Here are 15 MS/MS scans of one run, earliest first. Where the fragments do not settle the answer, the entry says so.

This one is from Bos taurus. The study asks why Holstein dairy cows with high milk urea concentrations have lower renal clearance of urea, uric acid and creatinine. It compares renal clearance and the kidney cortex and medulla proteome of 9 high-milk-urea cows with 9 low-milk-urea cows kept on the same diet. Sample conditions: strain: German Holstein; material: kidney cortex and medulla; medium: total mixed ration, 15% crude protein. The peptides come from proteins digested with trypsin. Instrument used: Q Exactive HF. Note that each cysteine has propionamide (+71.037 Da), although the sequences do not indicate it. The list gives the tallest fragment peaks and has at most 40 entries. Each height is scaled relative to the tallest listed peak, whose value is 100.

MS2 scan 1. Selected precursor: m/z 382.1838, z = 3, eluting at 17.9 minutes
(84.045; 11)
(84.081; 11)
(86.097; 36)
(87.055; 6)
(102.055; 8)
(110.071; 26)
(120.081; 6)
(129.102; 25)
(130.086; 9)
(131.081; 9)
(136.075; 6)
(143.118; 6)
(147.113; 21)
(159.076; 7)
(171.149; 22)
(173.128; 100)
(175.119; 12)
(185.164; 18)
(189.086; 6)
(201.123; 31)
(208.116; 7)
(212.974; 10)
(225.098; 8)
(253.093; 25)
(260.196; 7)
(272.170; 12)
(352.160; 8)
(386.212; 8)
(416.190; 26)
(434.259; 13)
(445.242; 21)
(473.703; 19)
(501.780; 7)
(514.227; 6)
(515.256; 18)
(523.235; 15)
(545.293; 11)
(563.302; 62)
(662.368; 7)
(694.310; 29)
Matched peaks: 175.12 (y1 +R), 272.17 (y2 +P), 386.21 (y3 +N), 515.26 (y4 +E), 416.19 (y6 2+ +H[+15.9949]Y), 473.70 (y7 2+ +D), 523.24 (y8 2+ +V), 514.23 (y8-H2O 2+), 171.15 (a2), 84.05 (immonium E-H2O), 87.06 (immonium N), 102.06 (immonium E), 110.07 (immonium H), 136.08 (immonium Y)
Candidate: VVDH[+15.9949]YENPR
Confidence: very low

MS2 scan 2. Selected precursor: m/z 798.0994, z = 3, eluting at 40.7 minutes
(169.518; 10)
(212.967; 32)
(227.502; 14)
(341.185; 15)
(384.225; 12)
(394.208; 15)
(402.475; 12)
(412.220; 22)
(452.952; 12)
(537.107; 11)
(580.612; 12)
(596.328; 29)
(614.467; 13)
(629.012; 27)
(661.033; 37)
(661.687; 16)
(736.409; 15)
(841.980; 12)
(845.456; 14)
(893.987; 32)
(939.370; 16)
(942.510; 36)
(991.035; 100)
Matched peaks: 845.46 (y8), 893.99 (y18 2+), 942.51 (y19 2+ +P), 991.04 (y20 2+ +P), 341.19 (b4), 412.22 (b5 +A), 394.21 (b5-H2O), 384.23 (a5)
Candidate: APTAAPPPPPPSRPGVGAPPPPPNR
Confidence: low

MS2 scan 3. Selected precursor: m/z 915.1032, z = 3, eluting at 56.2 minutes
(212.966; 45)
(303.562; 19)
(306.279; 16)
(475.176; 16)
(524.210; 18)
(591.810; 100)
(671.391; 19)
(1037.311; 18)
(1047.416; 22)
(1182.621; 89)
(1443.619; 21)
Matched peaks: -
Candidate: no peptide assigned

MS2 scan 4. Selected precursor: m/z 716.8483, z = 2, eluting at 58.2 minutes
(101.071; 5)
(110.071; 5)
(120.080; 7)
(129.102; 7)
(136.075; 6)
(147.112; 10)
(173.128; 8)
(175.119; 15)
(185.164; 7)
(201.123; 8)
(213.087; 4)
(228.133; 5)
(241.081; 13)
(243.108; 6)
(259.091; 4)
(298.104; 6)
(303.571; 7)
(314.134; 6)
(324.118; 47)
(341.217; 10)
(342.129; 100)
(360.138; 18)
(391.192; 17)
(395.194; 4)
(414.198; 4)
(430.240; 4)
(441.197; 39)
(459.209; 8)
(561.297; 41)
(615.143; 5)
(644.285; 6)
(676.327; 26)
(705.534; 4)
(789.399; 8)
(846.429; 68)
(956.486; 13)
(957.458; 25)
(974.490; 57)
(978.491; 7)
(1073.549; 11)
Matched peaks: 175.12 (y1 +R), 391.19 (y3 +SE), 561.30 (y5 +GL), 676.33 (y6 +D), 789.40 (y7 +L), 846.43 (y8 +G), 974.49 (y9 +Q), 1073.55 (y10 +V), 259.09 (b2 +[+27.9949]-ET), 360.14 (b3 +T), 459.21 (b4 +V), 644.29 (b6 +QG), 956.49 (y9-H2O), 957.46 (y9-NH3), 241.08 (b2-H2O), 342.13 (b3-H2O), 441.20 (b4-H2O), 173.13 (int TV-CO), 201.12 (int TV), 228.13 (int VQ), 414.20 (int QGLD), 101.07 (immonium Q)
Candidate: [+27.9949]-ETTVQGLDGLSER
Confidence: fairly high
Elemental formula: C58H97N17O25
Bond coverage: 9 of 12

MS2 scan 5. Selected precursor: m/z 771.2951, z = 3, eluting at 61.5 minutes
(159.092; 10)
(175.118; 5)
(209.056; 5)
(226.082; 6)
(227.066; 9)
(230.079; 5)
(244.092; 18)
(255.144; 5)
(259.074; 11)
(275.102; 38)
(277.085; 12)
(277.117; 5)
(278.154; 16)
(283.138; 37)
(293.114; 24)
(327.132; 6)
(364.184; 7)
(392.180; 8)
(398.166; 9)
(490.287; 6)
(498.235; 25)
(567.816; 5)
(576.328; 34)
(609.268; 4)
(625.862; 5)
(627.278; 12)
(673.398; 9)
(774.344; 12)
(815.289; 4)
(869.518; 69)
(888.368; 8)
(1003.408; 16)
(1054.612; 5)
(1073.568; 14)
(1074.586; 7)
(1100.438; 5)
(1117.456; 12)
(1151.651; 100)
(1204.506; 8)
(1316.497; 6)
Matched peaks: 278.15 (y2 +MK), 498.24 (y4 +GY), 627.28 (y5 +E), 774.34 (y6 +F), 1003.41 (y8 +DN), 1117.46 (y9 +N), 244.09 (b2 +DQ), 609.27 (y5-H2O), 1100.44 (y9-NH3), 1316.50 (y11-NH3), 226.08 (b2-H2O), 227.07 (b2-NH3), 159.09 (immonium W)
Candidate: DQN[+0.9840]GTWEM[+15.9949]ESNDNFEGYMK
Confidence: fairly high
Elemental formula: C96H134N24O39S2
Bond coverage: 7 of 18

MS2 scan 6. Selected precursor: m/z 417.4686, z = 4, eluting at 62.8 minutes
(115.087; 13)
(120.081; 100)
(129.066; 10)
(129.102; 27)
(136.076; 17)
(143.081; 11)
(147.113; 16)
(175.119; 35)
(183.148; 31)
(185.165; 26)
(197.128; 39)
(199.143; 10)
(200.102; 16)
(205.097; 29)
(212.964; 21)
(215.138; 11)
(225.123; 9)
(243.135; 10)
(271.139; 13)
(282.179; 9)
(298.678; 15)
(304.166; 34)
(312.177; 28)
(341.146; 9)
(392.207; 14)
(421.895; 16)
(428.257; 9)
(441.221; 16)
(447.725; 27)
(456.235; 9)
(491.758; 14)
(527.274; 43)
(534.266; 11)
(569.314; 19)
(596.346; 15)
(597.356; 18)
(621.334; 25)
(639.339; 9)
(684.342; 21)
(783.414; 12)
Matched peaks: -
Candidate: unknown

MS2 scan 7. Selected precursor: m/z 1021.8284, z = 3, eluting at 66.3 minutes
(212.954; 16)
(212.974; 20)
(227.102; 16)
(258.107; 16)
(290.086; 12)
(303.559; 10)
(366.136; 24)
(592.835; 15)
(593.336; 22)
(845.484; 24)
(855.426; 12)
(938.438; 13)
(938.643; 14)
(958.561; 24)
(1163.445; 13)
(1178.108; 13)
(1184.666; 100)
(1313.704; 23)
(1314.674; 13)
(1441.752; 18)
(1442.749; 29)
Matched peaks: 845.48 (y7), 958.56 (y8 +I), 1184.67 (y10 +PE), 592.84 (y10 2+), 1313.70 (y11 +E), 1441.75 (y12 +Q), 227.10 (int EP), 258.11 (int QE), 593.34 (y10 2+ M+1), 1442.75 (y12 M+1)
Candidate: TAITDETECQEQTVQEPEINTTLQIR selected as M+2
Confidence: low

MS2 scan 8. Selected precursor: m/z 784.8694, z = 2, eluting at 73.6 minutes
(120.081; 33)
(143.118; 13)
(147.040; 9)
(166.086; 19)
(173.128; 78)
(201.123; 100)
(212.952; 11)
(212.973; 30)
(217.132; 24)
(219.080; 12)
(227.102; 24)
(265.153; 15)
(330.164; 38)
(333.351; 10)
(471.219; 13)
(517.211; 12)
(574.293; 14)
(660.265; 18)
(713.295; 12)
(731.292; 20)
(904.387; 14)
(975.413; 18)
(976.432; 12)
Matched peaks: 166.09 (y1 +F), 265.15 (y2 +V), 201.12 (b2 +TV), 330.16 (b3 +E), 173.13 (a2), 219.08 (int M[+15.9949]A), 227.10 (int EP), 471.22 (int EPFP), 660.27 (int PEGTQM[+15.9949]), 120.08 (immonium F)
Candidate: TVEPFPEGTQM[+15.9949]AVF
Confidence: fairly high
Elemental formula: C71H105N15O23S
Bond coverage: 4 of 13

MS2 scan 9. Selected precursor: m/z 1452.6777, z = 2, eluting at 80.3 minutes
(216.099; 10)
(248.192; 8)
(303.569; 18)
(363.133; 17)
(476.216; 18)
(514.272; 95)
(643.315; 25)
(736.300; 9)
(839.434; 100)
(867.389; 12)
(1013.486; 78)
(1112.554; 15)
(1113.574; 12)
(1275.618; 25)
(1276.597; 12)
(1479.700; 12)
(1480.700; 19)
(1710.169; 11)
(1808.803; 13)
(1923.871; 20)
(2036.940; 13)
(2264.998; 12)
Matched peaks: 514.27 (y4), 643.32 (y5 +E), 839.43 (y7 +PV), 1013.49 (y8 +C), 1112.55 (y9 +V), 1275.62 (y10 +Y), 1479.70 (y12 +GF), 1923.87 (y16), 2036.94 (y17 +I), 216.10 (b2 +SQ), 363.13 (b3 +M[+15.9949]), 476.22 (b4 +I), 867.39 (b7 +YDI), 736.30 (b6-H2O), 1480.70 (y12 M+1)
Candidate: SQM[+15.9949]IYDIIDNSQGFYVCPVEPQNR selected as M+1
Confidence: high
Elemental formula: C126H191N33O42S2
Bond coverage: 12 of 23

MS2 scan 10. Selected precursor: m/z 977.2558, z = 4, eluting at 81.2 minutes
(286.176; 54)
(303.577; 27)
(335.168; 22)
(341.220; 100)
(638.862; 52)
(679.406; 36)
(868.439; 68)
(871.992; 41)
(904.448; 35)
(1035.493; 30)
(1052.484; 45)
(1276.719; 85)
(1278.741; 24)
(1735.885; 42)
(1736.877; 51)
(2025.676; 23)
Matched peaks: 341.22 (y3 +PPK), 679.41 (y6 +PQL), 1276.72 (y12), 638.86 (y12 2+), 1052.48 (b11)
Candidate: SPATSSSSSFLPTTQSSVGPQQPPASLPGLTTQPQLPPK selected as M+2
Confidence: low

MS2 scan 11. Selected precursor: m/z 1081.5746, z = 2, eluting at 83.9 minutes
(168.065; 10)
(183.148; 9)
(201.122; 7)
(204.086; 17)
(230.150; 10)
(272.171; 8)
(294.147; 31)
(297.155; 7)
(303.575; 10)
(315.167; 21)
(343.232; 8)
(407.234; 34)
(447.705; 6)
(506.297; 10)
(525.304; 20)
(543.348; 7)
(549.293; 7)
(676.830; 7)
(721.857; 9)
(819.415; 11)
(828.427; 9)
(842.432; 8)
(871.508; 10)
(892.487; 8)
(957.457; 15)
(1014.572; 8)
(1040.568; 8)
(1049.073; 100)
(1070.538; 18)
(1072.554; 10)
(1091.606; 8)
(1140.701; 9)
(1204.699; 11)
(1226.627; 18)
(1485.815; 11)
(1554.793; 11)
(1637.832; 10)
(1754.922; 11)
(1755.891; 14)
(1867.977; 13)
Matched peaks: 294.15 (y2 +M[+15.9949]K), 407.23 (y3 +L), 506.30 (y4 +V), 1091.61 (y11), 1204.70 (y12 +L), 315.17 (b3 +KGE), 525.30 (b5 +PI), 842.43 (b8 +STE), 957.46 (b9 +D), 1070.54 (b10 +L), 1226.63 (b12 +GV), 1554.79 (b16), 828.43 (b17 2+ +T), 1754.92 (b18 +V), 1867.98 (b19 +L), 230.15 (y2-CH4SO), 343.23 (y3-CH4SO), 543.35 (y5-CH4SO), 1140.70 (y12-CH4SO), 1485.82 (y15-CH4SO), 297.16 (b3-H2O), 676.83 (b14-H2O 2+), 1637.83 (b17-H2O), 819.42 (b17-H2O 2+), 1049.07 (parent-CH4SO 2+), 1072.55 (parent-NH3 2+), 201.12 (int IS)
Candidate: KGEPISTEDLGVSGALTVLM[+15.9949]K selected as M+1
Confidence: high
Elemental formula: C93H161N23O33S
Bond coverage: 10 of 20

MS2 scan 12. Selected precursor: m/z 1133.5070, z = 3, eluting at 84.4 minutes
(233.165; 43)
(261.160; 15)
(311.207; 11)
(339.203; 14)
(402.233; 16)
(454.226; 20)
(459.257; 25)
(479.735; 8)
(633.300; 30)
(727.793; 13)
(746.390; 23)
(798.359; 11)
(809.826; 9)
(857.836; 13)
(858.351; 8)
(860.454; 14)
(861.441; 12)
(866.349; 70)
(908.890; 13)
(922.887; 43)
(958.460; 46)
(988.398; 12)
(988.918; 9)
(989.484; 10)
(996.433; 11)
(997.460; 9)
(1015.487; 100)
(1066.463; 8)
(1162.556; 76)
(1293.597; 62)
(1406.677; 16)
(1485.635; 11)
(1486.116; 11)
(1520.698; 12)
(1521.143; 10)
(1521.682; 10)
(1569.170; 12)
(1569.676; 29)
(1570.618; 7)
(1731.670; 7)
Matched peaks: 402.23 (y4), 459.26 (y5 +G), 633.30 (y6 +C), 746.39 (y7 +I), 958.46 (y9 +PD), 479.74 (y9 2+), 1015.49 (y10 +G), 1162.56 (y11 +F), 1293.60 (y12 +M), 1406.68 (y13 +I), 1485.64 (y27 2+), 1521.14 (y28 2+ +A), 1569.68 (y29 2+ +P), 261.16 (b2 +LF), 988.40 (b18-NH3 2+), 233.17 (a2), 339.20 (int PAGL), 454.23 (int PAGLD)
Candidate: LFPAGLDQTDMHGDSEYN[+0.9840]IMFGPDICGPGTK
Confidence: low
Also possible: LFPAGLDQ[+0.9840]TDMHGDSEYNIMFGPDICGPGTK (very low)

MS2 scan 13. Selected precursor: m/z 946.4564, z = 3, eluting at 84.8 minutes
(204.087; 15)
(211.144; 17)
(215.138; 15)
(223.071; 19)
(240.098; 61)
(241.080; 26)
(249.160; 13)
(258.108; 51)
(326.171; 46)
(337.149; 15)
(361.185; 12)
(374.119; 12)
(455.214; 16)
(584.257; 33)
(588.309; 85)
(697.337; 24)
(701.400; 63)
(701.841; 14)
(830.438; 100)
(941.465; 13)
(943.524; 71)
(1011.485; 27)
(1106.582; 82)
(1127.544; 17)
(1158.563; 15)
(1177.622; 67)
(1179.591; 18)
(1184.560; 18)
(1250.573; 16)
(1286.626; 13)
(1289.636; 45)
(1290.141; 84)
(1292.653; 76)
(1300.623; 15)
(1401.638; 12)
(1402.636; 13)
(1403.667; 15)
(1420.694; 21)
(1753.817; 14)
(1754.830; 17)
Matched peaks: 361.19 (y3 +GER), 588.31 (y6 +GGL), 701.40 (y7 +L), 830.44 (y8 +E), 943.52 (y9 +L), 1106.58 (y10 +Y), 1177.62 (y11 +A), 1292.65 (y12 +N[+0.9840]), 1420.69 (y13 +Q), 1753.82 (y16 +DAF), 941.47 (y17 2+ +Q), 1403.67 (y13-NH3), 701.84 (y13-H2O 2+), 1184.56 (y21-NH3 2+), 215.14 (a2), 211.14 (int IP), 326.17 (int PLD), 1754.83 (y16 M+1)
Candidate: EIPLDKEMQDAFQN[+0.9840]AYLELGGLGER
Confidence: fairly high
Elemental formula: C124H193N31O43S
Bond coverage: 11 of 24

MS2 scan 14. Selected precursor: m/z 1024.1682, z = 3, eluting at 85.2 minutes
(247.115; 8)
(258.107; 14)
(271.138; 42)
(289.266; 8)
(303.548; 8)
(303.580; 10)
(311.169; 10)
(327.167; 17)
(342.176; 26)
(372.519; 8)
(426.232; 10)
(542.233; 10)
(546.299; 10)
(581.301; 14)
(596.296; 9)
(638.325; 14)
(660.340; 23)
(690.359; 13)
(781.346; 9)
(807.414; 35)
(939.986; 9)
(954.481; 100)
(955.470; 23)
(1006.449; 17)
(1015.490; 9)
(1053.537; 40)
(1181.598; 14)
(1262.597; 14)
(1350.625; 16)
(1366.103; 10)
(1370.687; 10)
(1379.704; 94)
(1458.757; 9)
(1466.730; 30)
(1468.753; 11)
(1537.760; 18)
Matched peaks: 546.30 (y5), 660.34 (y6 +N), 807.41 (y7 +F), 954.48 (y8 +F), 1053.54 (y9 +V), 1181.60 (y10 +Q), 1379.70 (y12 +PT), 690.36 (y12 2+), 1466.73 (y13 +S), 1537.76 (y14 +A), 271.14 (b3 +AAQ), 342.18 (b4 +A), 581.30 (b7 +PAA), 638.33 (b8 +G), 311.17 (int APAA), 327.17 (int PTQ), 426.23 (int PTQV)
Candidate: AAQAPAAGPGQMSFTFASPTQVFFNSANVR
Confidence: fairly high
Elemental formula: C137H204N38O41S
Bond coverage: 13 of 29

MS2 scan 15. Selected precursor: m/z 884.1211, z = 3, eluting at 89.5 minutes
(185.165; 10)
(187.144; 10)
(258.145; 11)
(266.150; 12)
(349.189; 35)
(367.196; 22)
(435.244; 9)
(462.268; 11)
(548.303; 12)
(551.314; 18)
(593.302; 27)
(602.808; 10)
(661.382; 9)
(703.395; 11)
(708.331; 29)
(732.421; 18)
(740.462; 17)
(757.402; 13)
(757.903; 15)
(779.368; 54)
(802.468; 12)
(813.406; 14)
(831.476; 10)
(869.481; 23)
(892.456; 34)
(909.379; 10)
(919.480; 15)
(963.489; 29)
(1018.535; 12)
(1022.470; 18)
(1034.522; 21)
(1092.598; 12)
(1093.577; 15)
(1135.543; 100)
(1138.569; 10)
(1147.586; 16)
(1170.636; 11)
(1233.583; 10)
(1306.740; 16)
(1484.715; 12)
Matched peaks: 548.30 (y5), 661.38 (y6 +I), 732.42 (y7 +A), 869.48 (y8 +H), 435.24 (y8 2+), 1170.64 (y11 +TTV), 1093.58 (y20 2+), 813.41 (y22 3+ +HD), 919.48 (b8), 1018.54 (b9 +V), 1147.59 (b10 +E), 602.81 (b11 2+ +G), 258.15 (y2-NH3), 185.17 (a2)
Candidate: VIHDHFGIVEGLM[+31.9898]TTVHAITATQK
Confidence: low